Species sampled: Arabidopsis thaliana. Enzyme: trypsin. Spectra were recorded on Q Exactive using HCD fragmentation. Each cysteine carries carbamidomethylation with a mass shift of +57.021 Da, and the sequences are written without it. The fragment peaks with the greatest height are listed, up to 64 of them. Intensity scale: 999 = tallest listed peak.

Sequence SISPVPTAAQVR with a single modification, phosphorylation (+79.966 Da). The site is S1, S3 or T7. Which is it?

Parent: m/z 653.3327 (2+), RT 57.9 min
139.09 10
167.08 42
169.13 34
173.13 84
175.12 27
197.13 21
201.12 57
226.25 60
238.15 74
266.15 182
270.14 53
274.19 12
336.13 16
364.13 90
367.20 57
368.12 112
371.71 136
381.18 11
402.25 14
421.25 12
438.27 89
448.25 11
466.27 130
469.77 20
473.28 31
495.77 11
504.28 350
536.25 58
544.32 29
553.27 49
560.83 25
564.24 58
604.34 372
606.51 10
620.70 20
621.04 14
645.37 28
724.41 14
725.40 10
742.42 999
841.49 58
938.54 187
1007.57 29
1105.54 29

The modification is located at S3, i.e. SIS[Phospho]PVPTAAQVR. Compatible with b2 at 201.12, y10 2+ at 553.27 and y10 at 1105.54: S3. Not compatible: S1. The ion evidence from y7 2+ at 371.71, y7 at 742.42 and y9 at 938.54 matches a modified S3 and not a modification on T7.

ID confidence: confident
Labelled peaks: 169.13 int PV-CO; 173.13 a2; 175.12 y1; 197.13 int PV; 201.12 b2; 270.14 b3-H3PO4; 274.19 y2; 364.13 int S[Phospho]PV; 367.20 b4-H3PO4; 368.12 b3; 371.71 y7 2+; 402.25 y3; 421.25 y8 2+; 466.27 b5-H3PO4; 469.77 y9 2+; 473.28 y4; 504.28 y10-H3PO4 2+; 536.25 a5; 544.32 y5; 553.27 y10 2+; 560.83 y11-H3PO4 2+; 564.24 b5; 604.34 parent-H3PO4 2+; 645.37 y6; 724.41 y7-H2O; 725.40 y7-NH3; 742.42 y7; 841.49 y8; 938.54 y9; 1007.57 y10-H3PO4; 1105.54 y10